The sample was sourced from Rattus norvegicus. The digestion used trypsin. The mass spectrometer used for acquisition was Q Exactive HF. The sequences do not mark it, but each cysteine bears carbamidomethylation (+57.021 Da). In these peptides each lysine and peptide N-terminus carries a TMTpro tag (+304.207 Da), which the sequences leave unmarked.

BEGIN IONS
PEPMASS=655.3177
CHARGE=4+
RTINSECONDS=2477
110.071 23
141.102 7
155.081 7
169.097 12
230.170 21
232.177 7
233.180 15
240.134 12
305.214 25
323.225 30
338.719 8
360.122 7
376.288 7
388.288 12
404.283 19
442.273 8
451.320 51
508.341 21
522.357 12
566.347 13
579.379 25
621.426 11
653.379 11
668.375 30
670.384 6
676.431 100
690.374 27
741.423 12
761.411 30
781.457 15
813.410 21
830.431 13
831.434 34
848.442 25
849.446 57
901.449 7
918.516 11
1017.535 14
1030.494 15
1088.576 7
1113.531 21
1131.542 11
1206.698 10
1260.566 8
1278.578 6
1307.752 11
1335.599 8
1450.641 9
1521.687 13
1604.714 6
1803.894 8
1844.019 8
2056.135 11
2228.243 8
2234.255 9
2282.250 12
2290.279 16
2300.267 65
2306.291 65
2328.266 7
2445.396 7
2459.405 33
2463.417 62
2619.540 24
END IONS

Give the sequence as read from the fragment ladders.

The precursor m/z of 655.3177 at charge 4+ translates to a neutral mass of 2617.242 Da.

y ladder from the C-terminus, baseline water + proton = 19.018:
y1 451.320: +432.302 = K(+304.21)
y2 566.347: +115.027 = D
y3 653.379: +87.032 = S
y4 813.410: +160.031 = C(+57.02)
End of the y ladder to MH+: 1804.84 = an unread stretch

For the b series, read from the N-terminus and start from a proton (1.007):
b1 442.273: +441.266 = H with the terminal +304.21
b3 670.384: +228.111 = a gap, perhaps D + L/I, or E + V, or M + P
b4 741.423: +71.039 = A
b5 901.449: +160.026 = C(+57.02)
b6 1030.494: +129.045 = E
b7 1131.542: +101.048 = T
b8 1278.578: +147.036 = M(+15.99)
b9 1335.599: +57.021 = G

Between the cleavages of b 1335.599 and y 813.410, by the precursor mass: 470.25 = an unread stretch

The steps fix H[228.111 Da]ACETM[Oxidation]G[470.25 Da]CSDK, where a mass stands for residues that they leave open.

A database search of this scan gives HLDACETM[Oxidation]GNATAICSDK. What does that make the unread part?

- LD: calculated 228.111, observed 228.111
- NATAI: calculated 470.249, observed 470.25
The peptide's calculated mass is 2617.243 Da.

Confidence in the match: 0.99
Assigned peaks:
| m/z | ion |
|---|---|
| 110.071 | Imm-H |
| 305.214 | tag ion |
| 442.273 | b1 |
| 451.320 | y1 |
| 566.347 | y2 |
| 653.379 | y3 |
| 670.384 | b3 |
| 741.423 | b4 |
| 813.410 | y4 |
| 901.449 | b5 |
| 1030.494 | b6 |
| 1113.531 | b7-H2O |
| 1131.542 | b7 |
| 1260.566 | b8-H2O |
| 1278.578 | b8 |
| 1335.599 | b9 |
| 1604.714 | b12-NH3 |
Probably mixed in: VNGDASPAAAEPGAK, 3+, precursor 655.03. Ions: y2 522.357, y3 579.379, y4 676.431, b4 690.374, b5 761.411, b6 848.442